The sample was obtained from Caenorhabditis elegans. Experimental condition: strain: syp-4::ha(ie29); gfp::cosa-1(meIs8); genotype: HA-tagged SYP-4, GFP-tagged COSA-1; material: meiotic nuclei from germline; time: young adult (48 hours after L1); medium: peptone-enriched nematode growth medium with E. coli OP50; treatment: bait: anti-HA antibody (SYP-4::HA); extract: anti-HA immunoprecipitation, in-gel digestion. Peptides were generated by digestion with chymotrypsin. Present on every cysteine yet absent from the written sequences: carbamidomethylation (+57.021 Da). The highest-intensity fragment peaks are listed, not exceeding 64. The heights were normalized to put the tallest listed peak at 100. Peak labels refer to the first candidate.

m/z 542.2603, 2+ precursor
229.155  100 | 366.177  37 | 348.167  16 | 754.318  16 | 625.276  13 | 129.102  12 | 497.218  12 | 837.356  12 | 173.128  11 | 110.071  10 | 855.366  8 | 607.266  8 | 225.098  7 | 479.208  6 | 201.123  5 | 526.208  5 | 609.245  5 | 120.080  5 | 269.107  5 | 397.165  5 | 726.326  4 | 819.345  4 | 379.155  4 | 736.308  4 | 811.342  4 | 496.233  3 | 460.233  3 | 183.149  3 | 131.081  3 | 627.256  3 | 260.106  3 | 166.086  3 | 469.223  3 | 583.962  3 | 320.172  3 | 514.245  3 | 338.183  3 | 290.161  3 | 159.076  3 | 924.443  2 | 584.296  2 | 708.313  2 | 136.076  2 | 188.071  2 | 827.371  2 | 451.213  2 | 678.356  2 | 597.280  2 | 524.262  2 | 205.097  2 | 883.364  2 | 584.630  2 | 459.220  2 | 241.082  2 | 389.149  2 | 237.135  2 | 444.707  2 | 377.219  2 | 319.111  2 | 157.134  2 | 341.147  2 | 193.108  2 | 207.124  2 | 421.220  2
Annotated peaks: 229.155 is y2 +PL, 366.177 is b3 +EVH, 497.218 is b4 +M, 625.276 is b5 +Q, 754.318 is b6 +E, 855.366 is b7 +T, 469.223 is y8-NH3++, 348.167 is b3-H2O, 479.208 is b4-H2O, 607.266 is b5-H2O, 736.308 is b6-H2O, 837.356 is b7-H2O, 201.123 is a2, 338.183 is a3, 597.280 is a5, 726.326 is a6, 827.371 is a7, 237.135 is VH internal, 260.106 is MQ internal, 269.107 is HM internal, 389.149 is MQE internal, 397.165 is HMQ internal, 496.233 is VHMQ internal, 526.208 is HMQE internal, 110.071 is immonium H
Top candidate: EVHMQETPL (0.99)
Modifications: none | Molecular formula: C46H74N12O16S | Theoretical neutral mass: 1082.5066 Da | Error: -0.6 ppm | Bonds covered: 5 of 8 | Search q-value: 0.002 | Protein: Probable mitochondrial import inner membrane translocase subunit tin-44 (tin-44, O02161) | Species: Caenorhabditis elegans | Observed mass: 1082.506 Da | Residues whose order the peaks leave open: E1-H3, P8-L9